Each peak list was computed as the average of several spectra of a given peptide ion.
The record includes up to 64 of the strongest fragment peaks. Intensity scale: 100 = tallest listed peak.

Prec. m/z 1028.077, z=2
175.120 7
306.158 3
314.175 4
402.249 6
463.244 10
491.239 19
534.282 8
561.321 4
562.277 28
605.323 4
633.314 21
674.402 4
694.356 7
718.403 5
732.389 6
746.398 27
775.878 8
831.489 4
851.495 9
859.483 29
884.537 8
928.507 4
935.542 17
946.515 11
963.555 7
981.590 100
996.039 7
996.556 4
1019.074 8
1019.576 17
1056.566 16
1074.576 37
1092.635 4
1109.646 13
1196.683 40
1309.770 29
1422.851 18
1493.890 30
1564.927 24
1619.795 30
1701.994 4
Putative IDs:
* GGAPAHAALLSQPPGSLKGGLR: 99%
Formula: C90H151N29O26; Bonds covered: 12 of 21; From protein: Phosphoenolpyruvate carboxylase (ppc, P00864); Position in protein: 588-609; Organism: Escherichia coli
Ion assignments: 175.12 y1 | 306.16 int. PAH | 402.25 y4 | 463.24 a6 | 491.24 b6 | 534.28 a7 | 561.32 int. PAHAAL | 562.28 b7 | 605.32 a8 | 633.31 b8 | 718.40 a9 | 746.40 b9 | 831.49 a10 | 851.50 y17(2+) | 859.48 b10 | 884.54 y9 | 928.51 b11-18 | 935.54 y19(2+) | 946.52 b11 | 981.59 y10 | 1019.07 precursor-18(2+) | 1019.58 precursor-17(2+) | 1056.57 b12-18 | 1074.58 b12 | 1109.65 y11 | 1196.68 y12 | 1309.77 y13 | 1422.85 y14 | 1493.89 y15 | 1564.93 y16 | 1701.99 y17

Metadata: The analysed material came from Escherichia coli. Fragmentation technique: HCD.